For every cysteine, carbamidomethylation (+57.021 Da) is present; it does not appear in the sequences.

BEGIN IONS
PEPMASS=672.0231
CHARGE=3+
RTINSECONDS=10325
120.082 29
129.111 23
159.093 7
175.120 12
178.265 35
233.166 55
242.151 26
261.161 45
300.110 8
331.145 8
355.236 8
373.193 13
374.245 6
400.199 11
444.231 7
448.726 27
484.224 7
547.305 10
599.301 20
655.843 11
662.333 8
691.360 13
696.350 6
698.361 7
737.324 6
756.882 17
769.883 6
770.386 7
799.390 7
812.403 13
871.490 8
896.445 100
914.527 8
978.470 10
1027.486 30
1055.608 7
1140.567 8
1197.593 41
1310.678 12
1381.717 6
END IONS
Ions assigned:
mz,ion
175.120,y1 +R
547.305,y4 +QIM
662.333,y5 +D
799.390,y6 +H
400.199,y6^2
896.445,y7 +P
448.726,y7^2
1027.486,y8 +M
1140.567,y9 +L
1197.593,y10 +G
599.301,y10^2
1310.678,y11 +I
655.843,y11^2
1381.717,y12 +A
691.360,y12^2
756.882,y13^2 +M
261.161,b2 +FL
374.245,b3 +L
812.403,y14-NH3^2
233.166,a2
242.151,int. LQ
331.145,int. QMA
355.236,int. LLQ
373.193,int. LQM
444.231,int. LQMA
120.082,immonium F
Proposed sequence: FLLQMAIGLMPHDQIMR [secure]
Mods: none
Intensity explained: 79%
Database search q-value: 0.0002
Protein match: Probable oxidoreductase protein (RHE_CH03117, Q2K5K3)
Protein's organism: Rhizobium etli
Residues whose order the peaks leave open: F1-L2, Q14-M16

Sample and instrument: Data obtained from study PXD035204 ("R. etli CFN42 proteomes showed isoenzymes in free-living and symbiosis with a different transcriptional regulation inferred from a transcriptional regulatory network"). Source organism: Rhizobium etli CFN 42. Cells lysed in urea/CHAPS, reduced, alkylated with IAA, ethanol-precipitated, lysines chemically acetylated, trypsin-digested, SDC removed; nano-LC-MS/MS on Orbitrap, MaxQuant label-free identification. Recorded for this sample: strain: CFN42; material: bacteroids from root nodules; setting: symbiosis with Phaseolus vulgaris; time: 18 days post-inoculation. The digesting enzyme was trypsin. The spectra come from LTQ, and fragmentation was by HCD.